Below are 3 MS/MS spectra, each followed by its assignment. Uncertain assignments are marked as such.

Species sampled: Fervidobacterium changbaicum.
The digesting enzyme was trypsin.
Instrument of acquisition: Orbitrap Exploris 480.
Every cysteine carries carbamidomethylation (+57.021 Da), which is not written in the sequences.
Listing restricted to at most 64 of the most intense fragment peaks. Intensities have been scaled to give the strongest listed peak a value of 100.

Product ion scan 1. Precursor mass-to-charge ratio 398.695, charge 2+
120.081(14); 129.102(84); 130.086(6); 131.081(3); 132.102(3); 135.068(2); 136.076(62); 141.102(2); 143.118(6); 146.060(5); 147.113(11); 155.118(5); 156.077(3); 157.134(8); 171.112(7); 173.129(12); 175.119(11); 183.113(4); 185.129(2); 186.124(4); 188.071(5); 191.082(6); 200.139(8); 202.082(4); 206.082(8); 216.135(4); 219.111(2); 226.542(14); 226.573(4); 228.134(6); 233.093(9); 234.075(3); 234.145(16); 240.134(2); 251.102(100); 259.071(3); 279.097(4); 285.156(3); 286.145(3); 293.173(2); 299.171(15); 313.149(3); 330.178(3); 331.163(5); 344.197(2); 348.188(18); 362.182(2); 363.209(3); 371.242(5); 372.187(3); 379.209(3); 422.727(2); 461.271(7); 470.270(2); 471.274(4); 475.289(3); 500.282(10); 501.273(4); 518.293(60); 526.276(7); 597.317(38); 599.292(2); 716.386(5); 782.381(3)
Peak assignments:
147.113 → y1 +K
234.145 → y2 +S
348.188 → y3 +N
461.271 → y4 +L
518.293 → y5 +G
279.097 → b2 +DY
129.102 → y1-H2O
130.086 → y1-NH3
216.135 → y2-H2O
330.178 → y3-H2O
331.163 → y3-NH3
500.282 → y5-H2O
251.102 → a2
143.118 → internal GL-CO
171.112 → internal GL
200.139 → internal LN-CO
202.082 → internal NS
228.134 → internal LN
285.156 → internal GLN
372.187 → internal GLNS
136.076 → imm(Y)
Ranking:
1) DYGLNSK [firm, 99%]

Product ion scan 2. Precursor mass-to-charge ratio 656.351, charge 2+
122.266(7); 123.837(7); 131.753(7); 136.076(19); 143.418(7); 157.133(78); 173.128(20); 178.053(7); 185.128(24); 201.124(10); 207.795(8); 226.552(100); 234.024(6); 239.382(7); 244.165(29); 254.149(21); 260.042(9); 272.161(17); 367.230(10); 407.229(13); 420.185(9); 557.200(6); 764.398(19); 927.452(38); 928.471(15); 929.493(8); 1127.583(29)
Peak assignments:
244.165 → y2 +PK
407.229 → y3 +Y
764.398 → y6 +QQT
927.452 → y7 +Y
1127.583 → y9 +SI
185.128 → b2 +AI
272.161 → b3 +S
254.149 → b3-H2O
367.230 → b4-H2O
157.133 → a2
173.128 → internal IS-CO
201.124 → internal IS
420.185 → internal YQQ
136.076 → imm(Y)
Ranking:
1) AISIYQQTYPK [firm, 99%]

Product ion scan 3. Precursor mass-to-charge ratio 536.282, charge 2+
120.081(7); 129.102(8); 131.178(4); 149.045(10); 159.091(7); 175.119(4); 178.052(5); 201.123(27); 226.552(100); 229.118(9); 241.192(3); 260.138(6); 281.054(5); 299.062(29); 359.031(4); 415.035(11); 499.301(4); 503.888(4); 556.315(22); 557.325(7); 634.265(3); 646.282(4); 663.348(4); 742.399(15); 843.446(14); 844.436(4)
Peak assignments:
175.119 → y1 +R
499.301 → y4 +PNI
556.315 → y5 +G
742.399 → y6 +W
843.446 → y7 +T
229.118 → b2 +DI
201.123 → a2
159.091 → imm(W)
Ranking:
1) DITWGPNIR [fair, 70%]
2) DITWGPNLR [speculative, 25%]
I/L variants: identical fragment masses.